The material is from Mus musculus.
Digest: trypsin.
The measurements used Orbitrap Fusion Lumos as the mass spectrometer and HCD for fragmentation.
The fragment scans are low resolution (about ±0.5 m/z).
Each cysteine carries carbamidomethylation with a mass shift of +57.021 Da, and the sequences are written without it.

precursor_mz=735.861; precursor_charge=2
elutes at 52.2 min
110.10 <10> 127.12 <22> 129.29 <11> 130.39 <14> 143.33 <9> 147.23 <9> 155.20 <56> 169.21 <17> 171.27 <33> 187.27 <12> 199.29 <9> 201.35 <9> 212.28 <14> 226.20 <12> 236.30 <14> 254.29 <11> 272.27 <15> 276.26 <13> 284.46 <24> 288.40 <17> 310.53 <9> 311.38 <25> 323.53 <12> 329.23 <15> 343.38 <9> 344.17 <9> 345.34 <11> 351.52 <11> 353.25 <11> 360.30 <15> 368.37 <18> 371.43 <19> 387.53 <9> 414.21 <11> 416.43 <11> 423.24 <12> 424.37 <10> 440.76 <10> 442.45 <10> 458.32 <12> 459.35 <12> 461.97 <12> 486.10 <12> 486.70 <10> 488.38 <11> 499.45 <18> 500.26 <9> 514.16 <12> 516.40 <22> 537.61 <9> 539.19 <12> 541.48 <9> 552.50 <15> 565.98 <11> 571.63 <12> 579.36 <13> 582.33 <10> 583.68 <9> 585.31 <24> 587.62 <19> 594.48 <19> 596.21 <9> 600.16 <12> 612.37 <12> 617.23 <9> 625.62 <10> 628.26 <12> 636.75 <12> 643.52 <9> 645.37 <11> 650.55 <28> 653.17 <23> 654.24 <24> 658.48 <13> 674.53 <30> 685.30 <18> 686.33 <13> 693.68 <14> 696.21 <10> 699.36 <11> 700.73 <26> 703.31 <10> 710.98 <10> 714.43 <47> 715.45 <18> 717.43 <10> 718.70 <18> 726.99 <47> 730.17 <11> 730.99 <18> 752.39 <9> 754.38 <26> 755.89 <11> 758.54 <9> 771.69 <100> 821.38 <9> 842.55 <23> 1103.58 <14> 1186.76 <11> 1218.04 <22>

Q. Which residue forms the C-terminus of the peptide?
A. K (lysine).

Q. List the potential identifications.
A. GPVNYSVTTEFEK 99%

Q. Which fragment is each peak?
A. 127.12 = a2; 147.23 = y1; 155.20 = b2; 226.20 = a3; 236.30 = b3-H2O; 254.29 = b3; 276.26 = y2; 368.37 = b4; 423.24 = y3; 514.16 = b5-NH3; 552.50 = y4 or y9^2; 653.17 = y5; 699.36 = b7-H2O; 717.43 = b7; 726.99 = precursor-H2O^2; 754.38 = y6; 1103.58 = y9